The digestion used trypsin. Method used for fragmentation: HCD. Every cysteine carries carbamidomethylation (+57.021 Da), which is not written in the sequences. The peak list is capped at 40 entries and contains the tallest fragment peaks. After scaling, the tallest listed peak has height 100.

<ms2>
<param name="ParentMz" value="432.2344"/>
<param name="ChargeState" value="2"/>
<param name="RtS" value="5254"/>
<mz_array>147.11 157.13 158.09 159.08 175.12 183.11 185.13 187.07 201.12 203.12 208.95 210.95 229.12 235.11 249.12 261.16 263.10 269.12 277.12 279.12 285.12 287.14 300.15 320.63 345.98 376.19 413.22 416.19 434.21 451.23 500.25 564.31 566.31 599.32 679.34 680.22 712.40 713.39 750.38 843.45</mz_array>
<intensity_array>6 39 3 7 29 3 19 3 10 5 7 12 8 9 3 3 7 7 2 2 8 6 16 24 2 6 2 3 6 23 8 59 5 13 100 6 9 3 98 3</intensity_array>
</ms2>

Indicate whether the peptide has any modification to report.
No reportable modification.

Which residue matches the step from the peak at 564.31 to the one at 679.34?
Between the peaks lies a gap of 115.03, matching aspartate (D), for which the residue mass is 115.03.

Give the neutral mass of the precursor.
862.454 Da [(m/z − 1.00728) × 2].

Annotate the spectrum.
679.34 = y5, 750.38 = y6, 564.31 = y4, 157.13 = a2, 175.12 = y1, 451.23 = y3, 185.13 = b2, 300.15 = b3, 201.12 = int(DL-CO), 229.12 = int(DL), 159.08 = int(AD-CO), 376.19 = int(DLF), 434.21 = y3-NH3, 287.14 = y2-NH3, 187.07 = int(AD), 158.09 = y1-NH3, 249.12 = int(FE-CO), 261.16 = int(LF), 277.12 = int(FE)

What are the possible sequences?
IADLFER - almost certain

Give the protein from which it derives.
3-phosphoshikimate 1-carboxyvinyltransferase (B9G79_02035, A0A1Z3N4W2, Bdellovibrio bacteriovorus), residues 315 to 321.

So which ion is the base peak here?
Ion: y5. m/z: 679.34. Corresponds to the last 5 residues (DLFER), charge 1+.

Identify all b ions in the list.
b2 and b3.

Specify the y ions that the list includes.
y1, y3, y4, y5 and y6.